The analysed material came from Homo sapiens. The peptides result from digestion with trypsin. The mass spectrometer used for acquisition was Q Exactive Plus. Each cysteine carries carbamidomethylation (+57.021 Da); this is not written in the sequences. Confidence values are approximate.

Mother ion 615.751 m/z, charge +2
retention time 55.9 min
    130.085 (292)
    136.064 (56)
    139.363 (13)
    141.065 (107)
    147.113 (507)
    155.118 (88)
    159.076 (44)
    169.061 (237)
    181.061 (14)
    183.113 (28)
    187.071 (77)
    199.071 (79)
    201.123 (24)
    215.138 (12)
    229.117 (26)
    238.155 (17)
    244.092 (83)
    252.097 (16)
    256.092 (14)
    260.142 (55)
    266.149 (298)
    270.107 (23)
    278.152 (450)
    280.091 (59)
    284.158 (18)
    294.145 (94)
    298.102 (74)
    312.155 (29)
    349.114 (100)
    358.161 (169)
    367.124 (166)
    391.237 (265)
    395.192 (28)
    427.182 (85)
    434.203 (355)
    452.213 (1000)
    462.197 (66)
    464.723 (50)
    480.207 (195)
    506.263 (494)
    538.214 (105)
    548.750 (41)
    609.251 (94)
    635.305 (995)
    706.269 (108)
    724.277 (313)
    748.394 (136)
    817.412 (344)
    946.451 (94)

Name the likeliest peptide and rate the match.
EGES(+79.97)LEDLMK
Conf.: almost certain, 99%
Alternative assignments: none

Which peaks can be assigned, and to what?
y1 147.113 | y2 278.152 | y3 391.237 | y4 506.263 | y5 635.305 | y6 748.394 | b2 187.071 | y1-17 130.085 | y2-18 260.142 | y7-98 817.412 | y8-98 946.451 | b2-18 169.061 | b3-18 298.102 | a2 159.076 | int(DL-28) 201.123 | int(DL) 229.117 | int(LED) 358.161

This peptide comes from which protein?
Plastin-2 (LCP1, P13796), residues 254 to 263.

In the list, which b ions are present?
b2.

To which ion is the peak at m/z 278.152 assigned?
m/z 278.152 is assigned as y2, that is, the last 2 residues (MK), charge 1+.

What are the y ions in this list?
y1, y2, y3, y4, y5 and y6.